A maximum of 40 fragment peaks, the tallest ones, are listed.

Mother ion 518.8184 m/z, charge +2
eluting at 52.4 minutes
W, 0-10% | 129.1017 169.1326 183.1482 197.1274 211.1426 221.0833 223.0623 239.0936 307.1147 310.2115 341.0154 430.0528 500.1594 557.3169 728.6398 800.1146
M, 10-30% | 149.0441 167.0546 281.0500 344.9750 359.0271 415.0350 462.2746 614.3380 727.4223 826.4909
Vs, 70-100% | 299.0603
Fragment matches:
y4 557.3169
y5 614.3380
y6 727.4223
y7 826.4909
y8 2+ 462.2746
b2 211.1426
b3 310.2115
a2 183.1482
Candidates, best first: {"LPVLGPWVR": 0.99}
Mods: none
Precursor mass error: -0.7 ppm
Cleavages seen: 5 of 8

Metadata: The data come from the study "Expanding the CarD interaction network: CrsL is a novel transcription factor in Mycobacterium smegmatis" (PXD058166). The sample was obtained from Mycolicibacterium smegmatis. Sample conditions: material: cells; genotype: ApeB-FLAG; treatment: anhydrotetracycline induction; dose: 10 ng/mL anhydrotetracycline; time: stationary phase (24 h); medium: Middlebrook 7H9 with 0.2% glycerol and 0.05% Tween 80; extract: anti-FLAG immunoprecipitation eluate. The digestion used trypsin. Precursors were fragmented using HCD; instrument: Orbitrap Fusion Lumos.